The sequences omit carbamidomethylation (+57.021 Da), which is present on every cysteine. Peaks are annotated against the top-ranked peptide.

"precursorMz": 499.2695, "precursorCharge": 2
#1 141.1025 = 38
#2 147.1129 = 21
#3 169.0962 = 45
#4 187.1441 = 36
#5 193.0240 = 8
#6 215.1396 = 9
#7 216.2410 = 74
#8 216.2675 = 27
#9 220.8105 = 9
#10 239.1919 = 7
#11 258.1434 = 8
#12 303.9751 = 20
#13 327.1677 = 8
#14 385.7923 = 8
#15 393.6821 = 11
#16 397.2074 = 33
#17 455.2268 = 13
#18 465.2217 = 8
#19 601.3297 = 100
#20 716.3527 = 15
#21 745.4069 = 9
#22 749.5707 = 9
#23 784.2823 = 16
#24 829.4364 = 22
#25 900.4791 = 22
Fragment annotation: 147.1129 -> y1; 601.3297 -> y6; 716.3527 -> y7; 829.4364 -> y8; 900.4791 -> y9; 169.0962 -> b2; 397.2074 -> b4; 258.1434 -> y2-NH3; 141.1025 -> a2; 327.1677 -> internal PGTA; 455.2268 -> internal PGTAQ
Call: PALDPGTAQK (almost certain)
Mods: none
Chemical formula: C43H72N12O15
Calculated mass: 996.5240 Da
Matched intensity: 57%
Organism: Danio rerio
Order not shown by the fragments: P5-Q9

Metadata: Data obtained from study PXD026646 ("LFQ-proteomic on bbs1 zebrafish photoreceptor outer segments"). Sample species: Danio rerio. Recorded for this sample: material: photoreceptor outer segments (retina); genotype: bbs1 knockout; time: adult, 5 months; extract: sucrose gradient enriched outer segments. Digestion was done with trypsin. Tandem mass spectra were obtained on Q Exactive HF by means of HCD fragmentation.